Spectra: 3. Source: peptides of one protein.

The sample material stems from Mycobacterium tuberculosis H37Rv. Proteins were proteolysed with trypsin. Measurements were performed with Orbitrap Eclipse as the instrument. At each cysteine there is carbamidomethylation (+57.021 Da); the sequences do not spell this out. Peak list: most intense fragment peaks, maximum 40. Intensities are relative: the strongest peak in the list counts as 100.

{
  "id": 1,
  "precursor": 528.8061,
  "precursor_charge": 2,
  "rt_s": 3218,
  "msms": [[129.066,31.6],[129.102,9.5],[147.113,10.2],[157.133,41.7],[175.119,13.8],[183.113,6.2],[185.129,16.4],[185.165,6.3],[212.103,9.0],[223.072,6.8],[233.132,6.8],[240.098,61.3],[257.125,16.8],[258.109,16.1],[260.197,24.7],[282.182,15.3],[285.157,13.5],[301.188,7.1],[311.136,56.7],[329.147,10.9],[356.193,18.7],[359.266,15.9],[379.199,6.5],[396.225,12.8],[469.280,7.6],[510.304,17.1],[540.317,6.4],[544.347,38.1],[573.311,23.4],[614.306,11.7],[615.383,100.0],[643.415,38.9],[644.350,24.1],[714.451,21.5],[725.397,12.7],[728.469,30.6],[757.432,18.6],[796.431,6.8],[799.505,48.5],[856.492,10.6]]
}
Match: EQAIAGQVLK (high, 99%)
Peak assignments:
m/z 147.113: y1 +K
m/z 260.197: y2 +L
m/z 359.266: y3 +V
m/z 544.347: y5 +GQ
m/z 615.383: y6 +A
m/z 728.469: y7 +I
m/z 799.505: y8 +A
m/z 258.109: b2 +EQ
m/z 329.147: b3 +A
m/z 129.102: y1-H2O
m/z 240.098: b2-H2O
m/z 311.136: b3-H2O
m/z 129.066: internal AG
m/z 157.133: internal AI-CO
m/z 185.129: internal AI
m/z 257.125: internal AGQ
m/z 285.157: internal GQV
m/z 356.193: internal AGQV

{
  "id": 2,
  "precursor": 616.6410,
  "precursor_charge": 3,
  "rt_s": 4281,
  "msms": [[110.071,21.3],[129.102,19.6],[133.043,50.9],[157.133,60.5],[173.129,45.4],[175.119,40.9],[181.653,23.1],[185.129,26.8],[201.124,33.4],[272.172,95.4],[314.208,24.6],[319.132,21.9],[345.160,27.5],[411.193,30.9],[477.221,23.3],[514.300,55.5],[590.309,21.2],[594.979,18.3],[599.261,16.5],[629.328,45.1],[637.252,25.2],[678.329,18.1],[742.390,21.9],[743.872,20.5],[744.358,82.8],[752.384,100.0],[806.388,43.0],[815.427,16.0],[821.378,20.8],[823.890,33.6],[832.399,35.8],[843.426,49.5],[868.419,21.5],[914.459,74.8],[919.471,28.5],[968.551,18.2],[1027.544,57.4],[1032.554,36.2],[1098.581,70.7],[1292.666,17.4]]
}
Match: LACPNGHALAVDDLEPR (high, 99%)
Peak assignments:
m/z 175.119: y1 +R
m/z 272.172: y2 +P
m/z 514.300: y4 +LE
m/z 629.328: y5 +D
m/z 744.358: y6 +D
m/z 843.426: y7 +V
m/z 914.459: y8 +A
m/z 1027.544: y9 +L
m/z 1098.581: y10 +A
m/z 1292.666: y12 +GH
m/z 752.384: y14++ +PN
m/z 832.399: y15++ +C
m/z 185.129: b2 +LA
m/z 345.160: b3 +C
m/z 821.378: b8
m/z 411.193: b8++
m/z 743.872: y14-NH3++
m/z 823.890: y15-NH3++
m/z 157.133: a2
m/z 477.221: internal PNGHA
m/z 590.309: internal PNGHAL
m/z 110.071: imm(H)
m/z 133.043: imm(C(cam))

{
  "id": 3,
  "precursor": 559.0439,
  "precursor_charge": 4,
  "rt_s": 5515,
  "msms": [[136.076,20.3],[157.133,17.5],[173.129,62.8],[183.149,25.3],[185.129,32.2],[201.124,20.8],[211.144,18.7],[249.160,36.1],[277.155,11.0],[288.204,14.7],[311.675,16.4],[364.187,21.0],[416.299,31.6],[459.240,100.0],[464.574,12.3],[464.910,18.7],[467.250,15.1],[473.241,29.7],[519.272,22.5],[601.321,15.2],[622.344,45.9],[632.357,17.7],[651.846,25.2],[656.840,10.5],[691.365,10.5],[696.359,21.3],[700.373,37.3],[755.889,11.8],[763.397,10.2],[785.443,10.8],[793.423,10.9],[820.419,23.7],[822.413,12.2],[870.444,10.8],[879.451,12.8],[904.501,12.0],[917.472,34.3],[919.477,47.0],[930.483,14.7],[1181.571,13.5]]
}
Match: TVYILDEPTTGLHFDDIRK (high, 99%)
Peak assignments:
m/z 416.299: y3 +IRK
m/z 793.423: y6 +FDD
m/z 930.483: y7 +H
m/z 601.321: y10++ +TGL
m/z 651.846: y11++ +T
m/z 700.373: y12++ +P
m/z 467.250: y12+++
m/z 822.413: y14++ +DE
m/z 201.124: b2 +TV
m/z 364.187: b3 +Y
m/z 696.359: b18+++
m/z 691.365: y12-H2O++
m/z 755.889: y13-H2O++
m/z 870.444: y15-NH3++
m/z 173.129: a2
m/z 136.076: imm(Y)
Likely co-fragmented peptide: SLPGMLMAAAR (2+), giving y5 519.272, y6 632.357, y7 763.397, y8 820.419, y9 917.472

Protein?
UvrABC system protein A (uvrA, P9WQK7).

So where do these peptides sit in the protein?
LACPNGHALAVDDLEPR (255-271), EQAIAGQVLK (466-475), TVYILDEPTTGLHFDDIRK (865-883).

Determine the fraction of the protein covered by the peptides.
5% of the protein: 46 of 972 residues.